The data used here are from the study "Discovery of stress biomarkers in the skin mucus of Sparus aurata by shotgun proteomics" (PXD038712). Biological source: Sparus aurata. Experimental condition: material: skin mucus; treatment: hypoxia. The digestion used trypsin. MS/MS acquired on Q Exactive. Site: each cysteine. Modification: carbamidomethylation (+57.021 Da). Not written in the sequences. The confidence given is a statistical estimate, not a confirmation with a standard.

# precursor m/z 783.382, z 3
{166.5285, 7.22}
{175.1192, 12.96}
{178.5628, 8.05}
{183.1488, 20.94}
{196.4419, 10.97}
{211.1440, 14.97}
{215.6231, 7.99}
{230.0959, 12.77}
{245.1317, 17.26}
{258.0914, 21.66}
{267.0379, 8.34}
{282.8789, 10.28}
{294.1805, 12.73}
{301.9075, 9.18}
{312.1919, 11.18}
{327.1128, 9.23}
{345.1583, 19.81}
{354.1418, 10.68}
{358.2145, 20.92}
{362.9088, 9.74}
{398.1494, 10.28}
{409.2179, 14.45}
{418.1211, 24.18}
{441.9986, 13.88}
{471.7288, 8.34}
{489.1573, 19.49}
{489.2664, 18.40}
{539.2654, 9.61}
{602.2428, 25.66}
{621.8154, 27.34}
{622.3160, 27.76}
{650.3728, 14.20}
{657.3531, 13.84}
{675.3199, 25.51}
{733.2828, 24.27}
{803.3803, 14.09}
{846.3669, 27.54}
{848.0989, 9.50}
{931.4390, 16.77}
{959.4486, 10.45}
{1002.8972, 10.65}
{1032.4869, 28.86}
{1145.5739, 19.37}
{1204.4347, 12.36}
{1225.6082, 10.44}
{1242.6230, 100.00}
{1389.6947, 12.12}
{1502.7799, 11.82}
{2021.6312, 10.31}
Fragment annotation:
175.12 → y1+ +R
409.22 → y3+ +SF
675.32 → y5+ +HE
803.38 → y6+ +Q
931.44 → y7+ +Q
1032.49 → y8+ +T
1145.57 → y9+ +L
1242.62 → y10+ +P
621.82 → y10++
1389.69 → y11+ +F
1502.78 → y12+ +L
258.09 → b2+ +PC
418.12 → b3+ +C
489.16 → b4+ +A
602.24 → b5+ +L
733.28 → b6+ +M
846.37 → b7+ +L
959.45 → b8+ +L
230.10 → a2+
183.15 → int. PL-CO
211.14 → int. PL
245.13 → int. LM
294.18 → int. PLT-H2O
312.19 → int. PLT
345.16 → int. CAL
354.14 → int. HES
358.21 → int. LML
622.32 → y10++ isotope
Peptide: PCCALMLLFPLTQQHESFR
Match confidence: 99%
Intensity explained: 73%; Protein: Ubiquitin carboxyl-terminal hydrolase (UCHL1, A0A671YXK2); Location: 45-63; Species: Sparus aurata; Precursor neutral mass: 2347.124 Da; Order not shown by the fragments: P1-C2, H15-E16, S17-F18